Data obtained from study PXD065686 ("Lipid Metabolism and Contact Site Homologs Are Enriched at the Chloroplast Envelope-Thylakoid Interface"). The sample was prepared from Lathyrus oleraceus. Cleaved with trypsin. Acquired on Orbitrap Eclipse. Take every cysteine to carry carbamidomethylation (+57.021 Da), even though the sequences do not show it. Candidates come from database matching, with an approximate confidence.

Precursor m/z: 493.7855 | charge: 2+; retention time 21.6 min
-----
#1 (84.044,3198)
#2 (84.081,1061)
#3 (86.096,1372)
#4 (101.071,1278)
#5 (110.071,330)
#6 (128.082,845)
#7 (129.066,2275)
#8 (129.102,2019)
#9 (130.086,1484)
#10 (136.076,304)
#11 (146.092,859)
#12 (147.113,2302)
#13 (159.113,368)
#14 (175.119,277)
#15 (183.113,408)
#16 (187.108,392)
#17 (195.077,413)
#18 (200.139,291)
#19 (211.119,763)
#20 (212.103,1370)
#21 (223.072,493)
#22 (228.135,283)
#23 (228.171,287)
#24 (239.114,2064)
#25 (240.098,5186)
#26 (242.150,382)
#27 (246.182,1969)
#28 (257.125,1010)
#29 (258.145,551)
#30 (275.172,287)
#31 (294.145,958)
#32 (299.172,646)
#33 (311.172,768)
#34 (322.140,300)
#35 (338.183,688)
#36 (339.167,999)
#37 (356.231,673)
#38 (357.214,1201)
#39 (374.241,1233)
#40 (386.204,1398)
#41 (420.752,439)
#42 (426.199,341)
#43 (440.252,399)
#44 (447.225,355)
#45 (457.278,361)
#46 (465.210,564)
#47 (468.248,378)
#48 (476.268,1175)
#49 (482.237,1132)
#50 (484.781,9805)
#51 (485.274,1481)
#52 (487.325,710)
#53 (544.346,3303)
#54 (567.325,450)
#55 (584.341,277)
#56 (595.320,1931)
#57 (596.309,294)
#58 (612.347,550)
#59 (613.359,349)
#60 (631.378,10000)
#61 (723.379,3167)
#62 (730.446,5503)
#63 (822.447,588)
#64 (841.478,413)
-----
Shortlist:
#1 QQVSGLQVK (99%)
Modifications: none
Chemical formula: C42H75N13O14
Theoretical neutral mass: 985.5556 Da
Precursor mass error: +0.8 ppm
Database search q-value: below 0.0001
Observed mass: 985.556 Da
Residues whose order the peaks leave open: none
Peak assignments:
m/z 84.04: imm Q-NH3
m/z 84.08: imm K-NH3
m/z 86.10: imm L/I
m/z 101.07: a1
m/z 129.10: y1-H2O
m/z 130.09: y1-NH3
m/z 147.11: y1
m/z 159.11: int(VS-CO)
m/z 187.11: int(VS)
m/z 200.14: int(QV-CO)
m/z 228.14: int(QV)
m/z 228.17: y2-H2O
m/z 239.11: b2-H2O
m/z 240.10: b2-NH3
m/z 242.15: int(LQ)
m/z 246.18: y2
m/z 257.13: b2
m/z 258.15: int(SGL)
m/z 299.17: int(GLQ)
m/z 338.18: b3-H2O
m/z 339.17: b3-NH3
m/z 356.23: y3-H2O
m/z 357.21: y3-NH3
m/z 374.24: y3
m/z 386.20: int(SGLQ)
m/z 420.75: y8-H2O 2+
m/z 426.20: b4-NH3
m/z 482.24: b5-H2O
m/z 484.78: parent-H2O 2+
m/z 485.27: parent-NH3 2+
m/z 487.33: y4
m/z 544.35: y5
m/z 595.32: b6-H2O
m/z 596.31: b6-NH3
m/z 631.38: y6
m/z 723.38: b7-H2O
m/z 730.45: y7
m/z 822.45: b8-H2O
m/z 841.48: y8-NH3